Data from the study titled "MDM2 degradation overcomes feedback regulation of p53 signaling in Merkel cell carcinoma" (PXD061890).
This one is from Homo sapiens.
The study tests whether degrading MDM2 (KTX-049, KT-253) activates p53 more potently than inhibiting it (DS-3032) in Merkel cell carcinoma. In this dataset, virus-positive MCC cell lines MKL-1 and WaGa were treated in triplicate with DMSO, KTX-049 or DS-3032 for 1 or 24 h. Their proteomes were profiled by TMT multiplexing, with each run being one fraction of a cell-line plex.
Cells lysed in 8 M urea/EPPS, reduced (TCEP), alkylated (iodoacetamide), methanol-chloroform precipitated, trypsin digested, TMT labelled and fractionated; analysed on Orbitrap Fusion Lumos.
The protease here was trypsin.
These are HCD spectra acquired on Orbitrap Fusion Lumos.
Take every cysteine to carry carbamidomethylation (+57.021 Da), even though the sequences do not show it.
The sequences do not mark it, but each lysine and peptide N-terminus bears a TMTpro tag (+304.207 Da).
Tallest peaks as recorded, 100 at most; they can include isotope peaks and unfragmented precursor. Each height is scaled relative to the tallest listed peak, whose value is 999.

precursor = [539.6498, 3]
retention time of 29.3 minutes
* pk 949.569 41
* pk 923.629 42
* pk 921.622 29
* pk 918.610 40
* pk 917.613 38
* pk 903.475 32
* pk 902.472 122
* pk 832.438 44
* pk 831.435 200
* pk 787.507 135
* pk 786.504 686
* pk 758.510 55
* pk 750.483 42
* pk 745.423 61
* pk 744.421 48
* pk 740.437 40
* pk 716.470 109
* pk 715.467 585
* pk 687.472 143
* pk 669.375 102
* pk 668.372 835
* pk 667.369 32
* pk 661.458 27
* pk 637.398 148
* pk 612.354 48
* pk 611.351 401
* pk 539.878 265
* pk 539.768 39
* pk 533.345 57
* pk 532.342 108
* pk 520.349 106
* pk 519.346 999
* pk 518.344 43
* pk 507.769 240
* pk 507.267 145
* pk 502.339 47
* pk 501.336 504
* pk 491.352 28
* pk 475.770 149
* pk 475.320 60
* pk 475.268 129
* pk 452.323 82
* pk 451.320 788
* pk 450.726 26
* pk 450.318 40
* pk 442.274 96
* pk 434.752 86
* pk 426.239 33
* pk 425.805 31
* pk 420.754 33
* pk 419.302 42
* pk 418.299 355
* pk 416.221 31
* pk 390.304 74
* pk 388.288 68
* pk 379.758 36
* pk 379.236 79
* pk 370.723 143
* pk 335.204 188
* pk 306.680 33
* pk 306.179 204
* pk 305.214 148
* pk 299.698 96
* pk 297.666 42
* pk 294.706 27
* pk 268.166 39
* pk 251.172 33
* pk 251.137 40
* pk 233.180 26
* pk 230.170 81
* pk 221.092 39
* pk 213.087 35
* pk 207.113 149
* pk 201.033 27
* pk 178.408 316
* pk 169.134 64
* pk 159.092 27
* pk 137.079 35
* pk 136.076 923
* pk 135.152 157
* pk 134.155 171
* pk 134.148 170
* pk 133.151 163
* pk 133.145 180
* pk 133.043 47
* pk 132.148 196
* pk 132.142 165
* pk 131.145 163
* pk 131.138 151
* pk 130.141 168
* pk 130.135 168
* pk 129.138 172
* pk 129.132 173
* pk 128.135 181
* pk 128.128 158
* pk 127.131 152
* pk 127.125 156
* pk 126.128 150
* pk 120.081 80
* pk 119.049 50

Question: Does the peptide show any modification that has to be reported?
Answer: No, none to report.

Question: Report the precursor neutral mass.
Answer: The expression (m/z − 1.00728) × 3 evaluates to 1615.928 Da.

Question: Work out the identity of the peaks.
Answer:
y1 +K: 451.320
y2 +C: 611.351
y2 2+: 306.179
y3 +G: 668.372
y4 +Y: 831.435
y4 2+: 416.221
y5 +A: 902.472
b1 +L: 418.299
b2 +T: 519.346
b4 +PV: 715.467
b5 +A: 786.504
b6 +Y: 949.569
y2-NH3 2+: 297.666
b2-H2O: 501.336
a1: 390.304
a2: 491.352
a4: 687.472
a5: 758.510
YG internal: 221.092
PVA internal: 268.166
Imm-C(cam): 133.043
Imm-Y: 136.076
tag ion: 305.214
reporter: 126.128
reporter: 127.125
reporter: 127.131
reporter: 128.128
reporter: 128.135
reporter: 129.132
reporter: 129.138
reporter: 130.135
reporter: 130.141
reporter: 131.138
reporter: 131.145
reporter: 132.142
reporter: 132.148
reporter: 133.145
reporter: 133.151
reporter: 134.148
reporter: 134.155
reporter: 135.152
Imm-Y isotope: 137.079
y2 2+ isotope: 306.680
b1 isotope: 419.302
y1 isotope: 452.323
b2-H2O isotope: 502.339
b2 isotope: 520.349
y2 isotope: 612.354
y3 isotope: 669.375
b4 isotope: 716.470
b5 isotope: 787.507
y4 isotope: 832.438
y5 isotope: 903.475

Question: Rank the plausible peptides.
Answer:
* LTPVAYGCK	99%

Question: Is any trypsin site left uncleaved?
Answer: No missed cleavages.

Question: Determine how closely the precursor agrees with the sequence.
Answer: The deviation from the calculated m/z of 539.6490 is +1.4 ppm.

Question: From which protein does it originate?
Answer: 6-phosphofructo-2-kinase/fructose-2,6-bisphosphatase 1 (PFKFB1, P16118), residues 425 to 433; number of other genes with the same peptide: 2.

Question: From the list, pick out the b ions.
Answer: b1, b2, b4, b5 and b6.